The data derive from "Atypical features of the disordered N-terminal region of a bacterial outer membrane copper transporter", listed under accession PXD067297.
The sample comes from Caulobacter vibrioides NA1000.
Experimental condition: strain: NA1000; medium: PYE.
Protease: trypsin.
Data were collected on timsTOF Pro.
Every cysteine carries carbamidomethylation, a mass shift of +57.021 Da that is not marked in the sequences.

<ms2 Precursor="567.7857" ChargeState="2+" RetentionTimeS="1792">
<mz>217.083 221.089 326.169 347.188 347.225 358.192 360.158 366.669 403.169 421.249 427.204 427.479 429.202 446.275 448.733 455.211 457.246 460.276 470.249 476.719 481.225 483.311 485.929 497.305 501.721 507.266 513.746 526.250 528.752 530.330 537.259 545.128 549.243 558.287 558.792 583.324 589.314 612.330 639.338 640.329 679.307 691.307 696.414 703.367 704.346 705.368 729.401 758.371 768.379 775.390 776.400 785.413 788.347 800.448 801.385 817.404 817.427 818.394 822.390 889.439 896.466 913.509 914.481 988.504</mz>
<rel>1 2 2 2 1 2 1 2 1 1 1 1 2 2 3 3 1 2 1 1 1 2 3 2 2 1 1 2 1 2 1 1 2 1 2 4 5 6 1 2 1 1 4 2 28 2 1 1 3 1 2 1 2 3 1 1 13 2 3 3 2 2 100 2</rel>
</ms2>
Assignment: GYPIDQ[Deamidated]LAEK
Match confidence: 0.99
Next best: none close
Mods: deamidation on Q6; Elemental formula: C51H79N11O18; Calculated monoisotopic mass: 1133.5605 Da; Mass error: -3.2 ppm; Explained intensity: 63%; Protein's organism: Caulobacter vibrioides; Measured neutral mass: 1133.557 Da
Explained peaks: b2 (221.089), int(PID) (326.169), y3 (347.188), y8-H2O 2+ (448.733), int(PIDQ[Deamidated]) (455.211), y4 (460.276), p-H2O 2+ (558.792), y5 (589.314), y6 (704.346), y7 (817.427), y8-H2O (896.466), y8 (914.481)